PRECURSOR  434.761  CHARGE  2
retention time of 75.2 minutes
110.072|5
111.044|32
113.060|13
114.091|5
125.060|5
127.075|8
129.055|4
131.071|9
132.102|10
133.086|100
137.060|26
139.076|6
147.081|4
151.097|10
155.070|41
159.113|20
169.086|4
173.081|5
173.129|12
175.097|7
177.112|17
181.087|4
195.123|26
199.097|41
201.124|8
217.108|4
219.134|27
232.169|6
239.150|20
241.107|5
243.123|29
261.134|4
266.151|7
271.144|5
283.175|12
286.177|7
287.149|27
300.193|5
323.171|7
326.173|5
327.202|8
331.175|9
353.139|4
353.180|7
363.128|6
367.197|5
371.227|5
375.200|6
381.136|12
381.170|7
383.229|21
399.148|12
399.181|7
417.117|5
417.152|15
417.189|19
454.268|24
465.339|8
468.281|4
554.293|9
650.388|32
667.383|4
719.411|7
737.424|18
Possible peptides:
- ITAPAVPSI (confidence 0.75)
- ITAPAPVSI (confidence 0.05)
- LSLSPPAAL (confidence 0.05)
Neutral mass: 867.507 Da
Matched peaks for the first candidate: 132.102 (y1), 219.134 (y2), 286.177 (b3), 383.229 (b4), 454.268 (b5), 650.388 (b7), 737.424 (b8), 114.091 (y1-H2O), 201.124 (y2-H2O), 468.281 (y5-H2O), 719.411 (b8-H2O)

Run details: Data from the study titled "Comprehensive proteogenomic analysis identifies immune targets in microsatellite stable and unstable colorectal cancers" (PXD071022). Organism: Homo sapiens. Conditions of this sample: material: primary tumor tissue (rectum); clinical group: rectum adenocarcinoma; extract: HLA class I peptides (W6/32 immunoprecipitation). Digestion protocol: none (no protease). Measured on Orbitrap Ascend.